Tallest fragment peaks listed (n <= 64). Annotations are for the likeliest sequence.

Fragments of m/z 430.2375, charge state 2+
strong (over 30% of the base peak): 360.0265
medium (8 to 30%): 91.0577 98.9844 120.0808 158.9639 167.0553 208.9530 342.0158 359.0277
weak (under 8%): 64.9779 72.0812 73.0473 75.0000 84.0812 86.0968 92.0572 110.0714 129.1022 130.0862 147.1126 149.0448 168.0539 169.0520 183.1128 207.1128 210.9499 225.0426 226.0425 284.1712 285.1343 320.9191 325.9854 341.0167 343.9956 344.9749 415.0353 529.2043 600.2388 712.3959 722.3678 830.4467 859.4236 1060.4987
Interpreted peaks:
y1+	147.1126
y2+	284.1712
y6+	712.3959
y1-H2O+	129.1022
y1-NH3+	130.0862
a2+	207.1128
immonium V	72.0812
immonium K-NH3	84.0812
immonium L/I	86.0968
immonium H	110.0714
immonium F	120.0808
Ranking:
  FSELVHK | good, 90%
Modifications: none
Chemical formula: C40H62N10O11
Theoretical neutral mass: 858.4600 Da
Matched intensity: 10%
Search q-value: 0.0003
Organism: Nitrososphaera viennensis
Neutral mass: 858.460 Da
Stretches of unproven order: S2-V5

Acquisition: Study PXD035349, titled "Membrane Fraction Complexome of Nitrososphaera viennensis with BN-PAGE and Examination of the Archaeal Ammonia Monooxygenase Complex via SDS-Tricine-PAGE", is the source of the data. Organism of origin: Nitrososphaera viennensis EN76. Sample details: strain: EN76; material: membrane fraction; medium: freshwater medium with ammonium chloride and pyruvate; setting: continuous bioreactor culture; extract: n-dodecyl-beta-D-maltoside solubilised membrane proteins, gel bands. The peptides come from proteins digested with trypsin. Analysis was carried out on Q Exactive HF. Fragments with a clear isotope pattern were recalculated as singly charged ions.